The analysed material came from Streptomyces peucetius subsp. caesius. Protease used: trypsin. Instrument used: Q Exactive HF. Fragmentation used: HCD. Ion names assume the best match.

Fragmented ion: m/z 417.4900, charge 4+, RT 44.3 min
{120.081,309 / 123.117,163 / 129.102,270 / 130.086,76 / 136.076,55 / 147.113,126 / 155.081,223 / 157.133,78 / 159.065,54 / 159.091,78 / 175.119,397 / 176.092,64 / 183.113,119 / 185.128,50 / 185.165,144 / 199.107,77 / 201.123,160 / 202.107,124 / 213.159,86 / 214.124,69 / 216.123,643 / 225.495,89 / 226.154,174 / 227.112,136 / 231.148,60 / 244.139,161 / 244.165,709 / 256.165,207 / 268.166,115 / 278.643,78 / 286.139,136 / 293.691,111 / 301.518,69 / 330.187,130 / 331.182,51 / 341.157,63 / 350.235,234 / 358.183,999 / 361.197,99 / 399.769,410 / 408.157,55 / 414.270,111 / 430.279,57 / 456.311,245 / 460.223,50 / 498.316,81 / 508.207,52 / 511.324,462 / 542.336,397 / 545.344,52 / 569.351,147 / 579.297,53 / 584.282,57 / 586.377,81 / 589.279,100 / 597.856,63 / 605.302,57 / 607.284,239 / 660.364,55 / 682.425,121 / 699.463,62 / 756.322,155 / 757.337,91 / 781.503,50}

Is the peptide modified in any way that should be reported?
None.

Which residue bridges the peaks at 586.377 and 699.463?
A residue mass of 113.084, that of leucine or isoleucine (L/I), matches the observed gap of 113.086.

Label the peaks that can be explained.
ion	m/z
internal-LA-CO	157.13
y1	175.12
internal-LA	185.13
internal-IV-CO	185.17
internal-IV	213.16
b2-NH3	227.11
b2	244.14
internal-LAA	256.17
internal-GDI	286.14
y5^2	293.69
a3	330.19
b3-NH3	341.16
y6^2	350.24
b3	358.18
y7^2	399.77
y8^2	456.31
y4-NH3	498.32
y10^2	542.34
y5-NH3	569.35
b5	584.28
y5	586.38
y11-H2O^2	597.86
y6	699.46
b7	756.32
y7-NH3	781.50

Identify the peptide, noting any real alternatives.
SRNPEGDIVLAALRR, secure
Likely also present: KAMEFMPGLPK (3+, m/z 416.89): y1 147.11, y2 244.17, b3 331.18, y4 414.27, b4 460.22, y5 511.32